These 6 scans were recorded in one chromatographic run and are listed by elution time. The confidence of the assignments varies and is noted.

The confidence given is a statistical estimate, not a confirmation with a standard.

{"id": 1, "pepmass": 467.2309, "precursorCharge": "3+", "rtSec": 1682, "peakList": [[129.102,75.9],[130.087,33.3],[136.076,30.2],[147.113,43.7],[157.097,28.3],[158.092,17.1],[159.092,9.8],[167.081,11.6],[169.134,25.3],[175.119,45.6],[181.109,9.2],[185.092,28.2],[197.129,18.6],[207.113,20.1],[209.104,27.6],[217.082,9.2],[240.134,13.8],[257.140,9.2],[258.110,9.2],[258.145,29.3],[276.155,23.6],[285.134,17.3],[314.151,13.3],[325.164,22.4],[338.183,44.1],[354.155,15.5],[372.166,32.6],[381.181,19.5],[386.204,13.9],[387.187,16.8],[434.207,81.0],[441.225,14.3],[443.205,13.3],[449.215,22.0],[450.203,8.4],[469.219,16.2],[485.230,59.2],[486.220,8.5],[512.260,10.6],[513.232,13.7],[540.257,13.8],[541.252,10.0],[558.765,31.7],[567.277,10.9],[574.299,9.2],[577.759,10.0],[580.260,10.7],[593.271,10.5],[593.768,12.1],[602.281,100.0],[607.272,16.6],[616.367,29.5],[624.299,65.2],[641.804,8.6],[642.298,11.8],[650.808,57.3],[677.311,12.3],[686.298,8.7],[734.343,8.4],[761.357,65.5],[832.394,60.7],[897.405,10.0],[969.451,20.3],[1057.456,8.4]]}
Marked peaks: 147.113 = y1 +K | 276.155 = y2 +E | 567.277 = y4 +YQ | 624.299 = y5 +G | 761.357 = y6 +H | 381.181 = y6^2 | 832.394 = y7 +A | 969.451 = y8 +H | 485.230 = y8^2 | 558.765 = y9^2 +F | 602.281 = y10^2 +S | 650.808 = y11^2 +P | 434.207 = y11^3 | 197.129 = b2 +VP | 129.102 = y1-H2O | 130.087 = y1-NH3 | 258.145 = y2-H2O | 386.204 = y3-H2O | 387.187 = y3-NH3 | 607.272 = y5-NH3 | 593.271 = y10-H2O^2 | 593.768 = y10-NH3^2 | 641.804 = y11-H2O^2 | 642.298 = y11-NH3^2 | 169.134 = a2 | 157.097 = internal PS-CO | 167.081 = internal PS-H2O | 181.109 = internal HA-CO | 185.092 = internal PS | 209.104 = internal HA | 257.140 = internal FH-CO | 258.110 = internal QE | 285.134 = internal FH | 354.155 = internal SFH-H2O | 372.166 = internal SFH | 443.205 = internal SFHA | 469.219 = internal PSFH | 540.257 = internal PSFHA | 677.311 = internal PSFHAH | 136.076 = immonium Y
Peptide candidates:
1) VPSFHAHGYQEK (prob. 99%)
Termini: one end was not made by the enzyme; Stretches of unproven order: Y9-Q10

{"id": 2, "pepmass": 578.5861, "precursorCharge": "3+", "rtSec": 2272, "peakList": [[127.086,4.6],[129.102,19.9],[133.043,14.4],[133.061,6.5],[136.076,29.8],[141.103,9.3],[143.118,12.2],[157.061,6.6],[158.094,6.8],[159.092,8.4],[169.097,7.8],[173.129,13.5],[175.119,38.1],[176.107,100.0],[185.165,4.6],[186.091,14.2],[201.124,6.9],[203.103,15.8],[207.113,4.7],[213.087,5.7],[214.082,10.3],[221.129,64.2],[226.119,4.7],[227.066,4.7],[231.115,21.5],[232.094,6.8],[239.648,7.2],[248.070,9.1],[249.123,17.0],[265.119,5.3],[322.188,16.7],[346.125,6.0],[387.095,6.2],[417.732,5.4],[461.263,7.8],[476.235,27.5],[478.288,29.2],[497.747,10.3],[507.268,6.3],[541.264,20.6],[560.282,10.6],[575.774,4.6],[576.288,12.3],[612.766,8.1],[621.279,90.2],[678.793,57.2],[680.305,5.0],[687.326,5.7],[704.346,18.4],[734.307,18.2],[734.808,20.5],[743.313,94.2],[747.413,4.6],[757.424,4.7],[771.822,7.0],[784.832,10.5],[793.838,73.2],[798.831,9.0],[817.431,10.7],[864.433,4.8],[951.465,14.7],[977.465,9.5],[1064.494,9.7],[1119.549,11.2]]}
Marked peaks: 175.119 = y1 +R | 322.188 = y2 +F | 478.288 = y3 +R | 239.648 = y3^2 | 417.732 = y6^2 +LQD | 497.747 = y7^2 +C(+57.02) | 541.264 = y8^2 +S | 621.279 = y9^2 +C(+57.02) | 678.793 = y10^2 +D | 743.313 = y11^2 +E | 793.838 = y12^2 +T | 249.123 = b2 +FT | 158.094 = y1-NH3 | 461.263 = y3-NH3 | 576.288 = y4-NH3 | 704.346 = y5-NH3 | 817.431 = y6-NH3 | 977.465 = y7-NH3 | 1064.494 = y8-NH3 | 612.766 = y9-NH3^2 | 734.307 = y11-H2O^2 | 784.832 = y12-H2O^2 | 231.115 = b2-H2O | 221.129 = a2 | 248.070 = internal C(+57.02)S | 346.125 = internal TED | 133.043 = immonium C(cam) | 734.808 = y11-H2O^2 isotope
Peptide candidates:
1) FTEDC(+57.02)SC(+57.02)LQDRFR (prob. 99%)
Termini: one end was not made by the enzyme; Stretches of unproven order: L8-D10

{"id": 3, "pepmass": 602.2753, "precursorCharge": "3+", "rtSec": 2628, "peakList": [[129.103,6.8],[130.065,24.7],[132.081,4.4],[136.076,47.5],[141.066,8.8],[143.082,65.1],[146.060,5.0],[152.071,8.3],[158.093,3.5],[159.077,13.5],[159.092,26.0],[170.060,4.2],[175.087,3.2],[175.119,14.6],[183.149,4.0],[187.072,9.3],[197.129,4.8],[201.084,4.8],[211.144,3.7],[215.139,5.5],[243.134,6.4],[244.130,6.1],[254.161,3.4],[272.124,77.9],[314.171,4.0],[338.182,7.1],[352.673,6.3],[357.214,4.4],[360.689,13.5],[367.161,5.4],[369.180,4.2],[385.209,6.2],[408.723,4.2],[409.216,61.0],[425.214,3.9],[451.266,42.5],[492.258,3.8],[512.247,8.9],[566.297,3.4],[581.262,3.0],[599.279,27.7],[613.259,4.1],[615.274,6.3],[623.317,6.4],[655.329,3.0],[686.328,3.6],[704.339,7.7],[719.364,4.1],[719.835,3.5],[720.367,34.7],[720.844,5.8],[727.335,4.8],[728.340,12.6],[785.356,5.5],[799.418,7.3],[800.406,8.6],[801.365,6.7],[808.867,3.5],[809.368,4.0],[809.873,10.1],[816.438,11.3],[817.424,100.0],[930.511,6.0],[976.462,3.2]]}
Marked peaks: 175.119 = y1 +R | 338.182 = y2 +Y | 425.214 = y3 +S | 512.247 = y4 +S | 599.279 = y5 +S | 785.356 = y6 +W | 728.340 = y11^2 | 809.873 = y12^2 +Y | 187.072 = b2 +GE | 158.093 = y1-NH3 | 581.262 = y5-H2O | 719.835 = y11-NH3^2 | 801.365 = y12-NH3^2 | 159.077 = a2 | 136.076 = immonium Y | 159.092 = immonium W
Peptide candidates:
1) GEYP(+15.99)RWNTWSSSYR (prob. 35%)
2) GEYPRW(+15.99)NTWSSSYR (prob. 30%)
3) GEYPRWNTW(+15.99)SSSYR (prob. 5%)
These differ only in where the modification sits.

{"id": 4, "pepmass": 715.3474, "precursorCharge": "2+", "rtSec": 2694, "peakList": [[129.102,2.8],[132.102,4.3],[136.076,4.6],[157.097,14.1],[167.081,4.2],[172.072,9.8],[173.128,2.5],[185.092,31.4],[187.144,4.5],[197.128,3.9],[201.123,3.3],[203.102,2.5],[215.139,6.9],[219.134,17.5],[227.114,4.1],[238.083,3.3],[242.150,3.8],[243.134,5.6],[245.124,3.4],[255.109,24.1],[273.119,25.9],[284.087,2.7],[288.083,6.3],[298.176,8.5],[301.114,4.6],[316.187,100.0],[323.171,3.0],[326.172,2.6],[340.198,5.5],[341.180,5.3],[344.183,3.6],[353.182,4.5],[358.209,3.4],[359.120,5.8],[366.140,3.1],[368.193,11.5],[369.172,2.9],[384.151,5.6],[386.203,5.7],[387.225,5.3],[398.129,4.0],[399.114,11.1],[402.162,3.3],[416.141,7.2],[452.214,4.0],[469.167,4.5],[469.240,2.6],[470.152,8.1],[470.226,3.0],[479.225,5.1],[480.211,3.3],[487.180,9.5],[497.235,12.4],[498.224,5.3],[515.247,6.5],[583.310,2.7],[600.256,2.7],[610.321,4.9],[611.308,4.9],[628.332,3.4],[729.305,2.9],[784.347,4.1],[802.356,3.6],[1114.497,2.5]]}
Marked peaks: 132.102 = y1 +L | 219.134 = y2 +S | 316.187 = y3 +P | 387.225 = y4 +A | 802.356 = y8 | 172.072 = b2 +GN | 273.119 = b3 +T | 386.203 = b4 +I | 515.247 = b5 +E | 628.332 = b6 +I | 1114.497 = b11 | 201.123 = y2-H2O | 298.176 = y3-H2O | 784.347 = y8-H2O | 255.109 = b3-H2O | 368.193 = b4-H2O | 497.235 = b5-H2O | 498.224 = b5-NH3 | 610.321 = b6-H2O | 611.308 = b6-NH3 | 245.124 = a3 | 358.209 = a4 | 157.097 = internal PS-CO | 167.081 = internal PS-H2O | 185.092 = internal PS | 187.144 = internal TI-CO | 197.128 = internal TI-H2O | 215.139 = internal TI | 242.150 = internal IQ | 243.134 = internal IE | 288.083 = internal GDD | 301.114 = internal QGD | 326.172 = internal TIE-H2O | 344.183 = internal TIE | 359.120 = internal GDDA | 416.141 = internal QGDD
Peptide candidates:
1) GNTIEIQGDDAPSL (prob. 99%)
Termini: one end was not made by the enzyme; Stretches of unproven order: G1-N2, Q7-D10

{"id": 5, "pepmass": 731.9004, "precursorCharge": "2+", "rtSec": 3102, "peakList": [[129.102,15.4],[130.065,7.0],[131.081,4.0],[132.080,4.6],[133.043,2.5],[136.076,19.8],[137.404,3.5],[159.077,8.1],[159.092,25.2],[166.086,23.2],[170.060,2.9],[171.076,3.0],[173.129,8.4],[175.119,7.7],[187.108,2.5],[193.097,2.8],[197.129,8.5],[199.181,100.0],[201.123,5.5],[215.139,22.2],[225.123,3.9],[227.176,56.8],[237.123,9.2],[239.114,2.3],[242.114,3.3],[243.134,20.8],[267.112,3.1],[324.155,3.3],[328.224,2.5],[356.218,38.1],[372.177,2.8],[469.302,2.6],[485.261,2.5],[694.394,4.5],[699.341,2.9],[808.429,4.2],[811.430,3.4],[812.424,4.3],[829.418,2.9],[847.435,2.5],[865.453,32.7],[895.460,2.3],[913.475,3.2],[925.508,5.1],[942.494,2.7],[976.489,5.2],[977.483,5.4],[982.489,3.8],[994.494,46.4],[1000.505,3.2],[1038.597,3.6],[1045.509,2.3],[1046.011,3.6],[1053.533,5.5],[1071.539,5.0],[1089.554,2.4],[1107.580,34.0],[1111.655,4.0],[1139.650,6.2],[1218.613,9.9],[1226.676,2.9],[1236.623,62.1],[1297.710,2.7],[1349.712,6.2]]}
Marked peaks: 166.086 = y1 +F | 237.123 = y2 +A | 324.155 = y3 +S | 694.394 = y6 +RLT | 808.429 = y7 +N | 865.453 = y8 +G | 994.494 = y9 +E | 1107.580 = y10 +I | 1236.623 = y11 +E | 1349.712 = y12 +I | 227.176 = b2 +II | 356.218 = b3 +E | 469.302 = b4 +I | 925.508 = b8 | 1038.597 = b9 +L | 1139.650 = b10 +T | 1226.676 = b11 +S | 1297.710 = b12 +A | 847.435 = y8-H2O | 976.489 = y9-H2O | 1218.613 = y11-H2O | 199.181 = a2 | 328.224 = a3 | 131.081 = internal SA-CO | 159.077 = internal SA | 197.129 = internal LT-H2O | 215.139 = internal LT | 225.123 = internal IE-H2O | 243.134 = internal IE | 372.177 = internal EIE | 485.261 = internal IEIE
Peptide candidates:
1) IIEIEGNRLTSAF (prob. 99%)
Termini: one end was not made by the enzyme; Stretches of unproven order: none

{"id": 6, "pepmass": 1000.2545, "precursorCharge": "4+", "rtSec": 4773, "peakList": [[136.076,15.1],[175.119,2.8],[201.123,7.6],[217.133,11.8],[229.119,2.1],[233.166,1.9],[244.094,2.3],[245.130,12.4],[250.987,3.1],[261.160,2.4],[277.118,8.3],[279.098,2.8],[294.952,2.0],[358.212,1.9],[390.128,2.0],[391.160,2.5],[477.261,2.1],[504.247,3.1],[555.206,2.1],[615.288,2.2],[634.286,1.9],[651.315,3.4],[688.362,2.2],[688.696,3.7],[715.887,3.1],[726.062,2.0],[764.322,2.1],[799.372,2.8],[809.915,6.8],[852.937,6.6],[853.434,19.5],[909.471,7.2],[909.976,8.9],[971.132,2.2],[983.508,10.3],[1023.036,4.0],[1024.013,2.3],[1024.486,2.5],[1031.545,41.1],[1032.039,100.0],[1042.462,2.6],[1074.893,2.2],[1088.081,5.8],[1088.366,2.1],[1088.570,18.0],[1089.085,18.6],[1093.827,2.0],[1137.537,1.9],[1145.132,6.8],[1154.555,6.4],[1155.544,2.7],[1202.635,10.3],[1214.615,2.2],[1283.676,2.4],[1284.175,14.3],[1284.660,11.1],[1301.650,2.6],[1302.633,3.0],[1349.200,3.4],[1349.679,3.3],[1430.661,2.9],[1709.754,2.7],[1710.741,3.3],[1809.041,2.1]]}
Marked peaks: 175.119 = y1 +R | 715.887 = y11^2 | 809.915 = y13^2 +ST | 853.434 = y14^2 +S | 909.976 = y15^2 +L | 983.508 = y16^2 +F | 1032.039 = y17^2 +P | 688.362 = y17^3 | 1088.570 = y18^2 +L | 726.062 = y18^3 | 1145.132 = y19^2 +L | 1202.635 = y20^2 +D | 1284.175 = y21^2 +Y | 261.160 = b2 +LF | 504.247 = b4 +DQ | 651.315 = b5 +F | 1154.555 = b10 | 1430.661 = b12 +FE | 1023.036 = y17-H2O^2 | 634.286 = b5-NH3 | 1137.537 = b10-NH3 | 233.166 = a2 | 201.123 = internal LS | 217.133 = internal PF-CO | 229.119 = internal DL | 244.094 = internal DQ | 245.130 = internal PF | 277.118 = internal FE | 279.098 = internal YD | 358.212 = internal LPF | 391.160 = internal FDQ | 555.206 = internal FEYD | 136.076 = immonium Y | 688.696 = y17^3 isotope
Peptide candidates:
1) LFDQFFGEGLFEYDLLPFLSSTISPYYRQ(+0.98)SLFR via the M+1 peak (prob. 85%)
Stretches of unproven order: L1-F2, D3-Q4, F6-L10, F11-E12, S21-T22, I23-F32

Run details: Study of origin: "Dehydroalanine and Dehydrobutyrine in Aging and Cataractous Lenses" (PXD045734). The sample is from Homo sapiens. The study quantifies dehydroalanine and dehydrobutyrine modifications on human lens proteins as a function of donor age and age-related nuclear cataract. Lenses from donors of different age groups, with or without cataract, were dissected into regions and fractionated by solubility before label-free proteomics. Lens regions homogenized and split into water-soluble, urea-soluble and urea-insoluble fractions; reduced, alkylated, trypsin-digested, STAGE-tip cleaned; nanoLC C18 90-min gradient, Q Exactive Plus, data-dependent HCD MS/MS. The protease here was trypsin. Peptide fragmentation: HCD.